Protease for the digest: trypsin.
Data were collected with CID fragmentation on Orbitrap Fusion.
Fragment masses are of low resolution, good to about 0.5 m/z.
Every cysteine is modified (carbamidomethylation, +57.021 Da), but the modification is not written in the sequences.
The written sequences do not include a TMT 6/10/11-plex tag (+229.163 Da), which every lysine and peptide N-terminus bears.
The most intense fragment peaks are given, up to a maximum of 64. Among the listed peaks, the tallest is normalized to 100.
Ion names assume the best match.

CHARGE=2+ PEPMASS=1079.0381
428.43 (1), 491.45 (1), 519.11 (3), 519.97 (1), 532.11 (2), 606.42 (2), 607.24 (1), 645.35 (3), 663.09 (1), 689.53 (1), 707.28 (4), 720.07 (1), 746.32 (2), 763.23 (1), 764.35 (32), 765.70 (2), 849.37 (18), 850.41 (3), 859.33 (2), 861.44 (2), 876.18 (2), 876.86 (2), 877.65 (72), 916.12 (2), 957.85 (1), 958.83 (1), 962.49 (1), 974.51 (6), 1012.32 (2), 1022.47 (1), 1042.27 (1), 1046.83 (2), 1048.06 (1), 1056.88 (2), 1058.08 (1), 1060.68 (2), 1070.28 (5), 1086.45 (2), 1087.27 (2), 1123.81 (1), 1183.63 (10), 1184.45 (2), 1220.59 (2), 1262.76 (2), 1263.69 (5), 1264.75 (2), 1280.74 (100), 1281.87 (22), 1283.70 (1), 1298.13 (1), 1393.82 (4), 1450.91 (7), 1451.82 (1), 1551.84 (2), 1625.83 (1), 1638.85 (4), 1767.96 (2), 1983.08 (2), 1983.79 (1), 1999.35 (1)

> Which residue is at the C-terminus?
Arginine, R.

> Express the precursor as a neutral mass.
With 1.00728 as the proton mass, (m/z − 1.00728) × 2 = 2156.062 Da.

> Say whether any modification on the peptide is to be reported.
None.

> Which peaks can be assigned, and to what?
b2 = 519.11, b2 M+1 = 519.97, b3 = 606.42, b3 M+1 = 607.24, y5 = 645.35, b4 = 707.28, b5 = 764.35, a6 = 849.37, y7 = 861.44, b6 = 877.65, b7 = 974.51, parent-18^2 = 1070.28, y9 = 1086.45, y9 M+1 = 1087.27, y10 = 1183.63, y10 M+1 = 1184.45, y11-18 = 1262.76, y11-17 = 1263.69, y11-17 M+1 = 1264.75, y11 = 1280.74, y11 M+1 = 1281.87, y12 = 1393.82, y13 = 1450.91, y13 M+1 = 1451.82, y15 = 1638.85

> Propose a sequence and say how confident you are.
{"CESTGLPPPQSEIEVER": 0.99}

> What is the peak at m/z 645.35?
The peak at m/z 645.35 belongs to y5, i.e. the last 5 residues (IEVER), charge 1+.

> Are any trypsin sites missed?
Zero.

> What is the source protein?
glycine dehydrogenase (aminomethyl-transferring) (PAPYR_3126, A0ABQ8UMW0), residues 66 to 82; number of other genes with the same peptide: 1.

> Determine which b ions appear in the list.
b2, b3, b4, b5, b6 and b7.